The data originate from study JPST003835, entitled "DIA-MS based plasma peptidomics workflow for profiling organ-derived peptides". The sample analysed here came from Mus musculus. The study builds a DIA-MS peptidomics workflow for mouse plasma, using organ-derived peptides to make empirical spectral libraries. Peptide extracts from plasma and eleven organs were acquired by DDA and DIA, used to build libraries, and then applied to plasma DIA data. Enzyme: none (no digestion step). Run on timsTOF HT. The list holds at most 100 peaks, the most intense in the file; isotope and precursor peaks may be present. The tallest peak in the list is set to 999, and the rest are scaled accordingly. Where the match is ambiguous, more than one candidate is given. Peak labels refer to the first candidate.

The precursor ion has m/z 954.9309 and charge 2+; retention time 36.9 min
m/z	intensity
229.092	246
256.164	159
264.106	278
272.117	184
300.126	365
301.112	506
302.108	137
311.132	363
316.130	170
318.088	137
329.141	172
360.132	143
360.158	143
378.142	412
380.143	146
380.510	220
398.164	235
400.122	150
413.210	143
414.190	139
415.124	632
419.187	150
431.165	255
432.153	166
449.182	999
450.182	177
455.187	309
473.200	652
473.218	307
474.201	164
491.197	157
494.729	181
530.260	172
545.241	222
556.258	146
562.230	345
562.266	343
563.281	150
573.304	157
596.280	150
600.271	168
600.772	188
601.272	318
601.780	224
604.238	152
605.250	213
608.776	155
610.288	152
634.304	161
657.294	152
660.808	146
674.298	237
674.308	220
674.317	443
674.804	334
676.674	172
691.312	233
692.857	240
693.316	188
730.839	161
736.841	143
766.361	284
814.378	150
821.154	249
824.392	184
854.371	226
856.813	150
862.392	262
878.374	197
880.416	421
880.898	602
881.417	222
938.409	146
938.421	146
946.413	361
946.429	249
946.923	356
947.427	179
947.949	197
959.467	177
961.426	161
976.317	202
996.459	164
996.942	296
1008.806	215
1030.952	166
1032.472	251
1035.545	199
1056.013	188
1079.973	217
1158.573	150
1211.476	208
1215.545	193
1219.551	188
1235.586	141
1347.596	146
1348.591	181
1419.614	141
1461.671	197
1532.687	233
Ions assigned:
264.106	y2 +NM
378.142	y3 +N
449.182	y4 +A
562.266	y5 +L
691.312	y6 +E
329.141	b4
473.200	b6 +SG
604.238	b7 +M
1032.472	b11
1347.596	b13 +WE
674.308	b13^2+
730.839	b14^2+ +L
766.361	b15^2+ +A
880.416	b17^2+ +NN
360.132	y3-H2O
432.153	y4-NH3
545.241	y5-NH3
961.426	y8-NH3
1419.614	y12-NH3
854.371	y16-NH3^2+
311.132	b4-H2O
398.164	b5-H2O
455.187	b6-H2O
600.772	b12-H2O^2+
601.272	b12-NH3^2+
814.378	b16-H2O^2+
946.413	precursor-NH3^2+
530.260	int. TWEL
450.182	y4 isotope
474.201	b6 isotope
601.780	b12-NH3^2+ isotope
674.804	b13^2+ isotope
1348.591	b13 isotope
First choice: [Acetyl]-AASGSGMAQKTWELANNM (confidence 99%)
Modified residues: acetylation on the N-terminus
Formula: C79H125N23O28S2
Error: -1.7 ppm
Bond coverage: 10 of 17
Source protein: COP9 signalosome complex subunit 5 (Cops5, O35864)
Residues: 2-19
Organism: Mus musculus
Measured neutral mass: 1907.847 Da
Order not fixed by the main ion series: A1-G4, S5-G6, A8-T11